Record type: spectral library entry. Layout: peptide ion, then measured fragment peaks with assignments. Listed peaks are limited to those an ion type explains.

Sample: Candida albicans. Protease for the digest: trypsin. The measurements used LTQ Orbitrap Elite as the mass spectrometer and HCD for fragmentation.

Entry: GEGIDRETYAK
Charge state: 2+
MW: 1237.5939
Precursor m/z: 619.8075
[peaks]
102.0560 = 59 imm. E
129.1031 = 999 y1-H2O
130.0871 = 337 y1-NH3
136.0765 = 293 imm. Y
147.1135 = 396 y1
159.0771 = 140 a2
187.0723 = 122 b2
200.1399 = 54 y2-H2O
218.1513 = 224 y2
244.0924 = 51 b3
526.7745 = 80 y9^2
767.4013 = 47 y6
858.4003 = 116 b8
882.4359 = 68 y7
993.4745 = 118 a9
1021.4613 = 130 b9
1052.5365 = 88 y9
1064.5050 = 141 a10
1092.5011 = 158 b10
Confidence: very strong, 99%

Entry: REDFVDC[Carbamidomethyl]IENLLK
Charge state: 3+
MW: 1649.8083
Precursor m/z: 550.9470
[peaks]
102.0557 = 78 imm. E
120.0818 = 643 imm. F
129.1031 = 170 y1-H2O
130.0871 = 186 y1-NH3
133.0440 = 233 imm. C(cam)
147.1137 = 305 y1
187.1091 = 89 int VD-CO
199.1812 = 86 int LL-CO
200.1409 = 75 int NL-CO
215.1040 = 103 int VD
226.0829 = 47 int EN-H2O
227.1770 = 79 int LL
228.1355 = 101 int NL
243.1351 = 47 int IE
244.0939 = 189 int EN
248.0706 = 47 int DC[Carbamidomethyl]-CO
260.1988 = 191 y2
276.0667 = 141 int DC[Carbamidomethyl]
286.1535 = 52 b2
339.1685 = 84 int IEN-H2O
357.1790 = 298 int IEN
373.2835 = 69 y3
401.1805 = 903 b3
487.3273 = 126 y4
520.2557 = 94 a4
548.2500 = 999 b4
598.3611 = 81 y5-H2O
616.3707 = 431 y5
619.3223 = 144 a5
630.2951 = 52 b5-NH3
647.3186 = 346 b5
729.4542 = 220 y6
745.3228 = 85 b6-NH3
762.3456 = 485 b6
889.4822 = 85 y7
922.3759 = 161 b7
1004.5133 = 121 y8
Confidence: very strong, 99%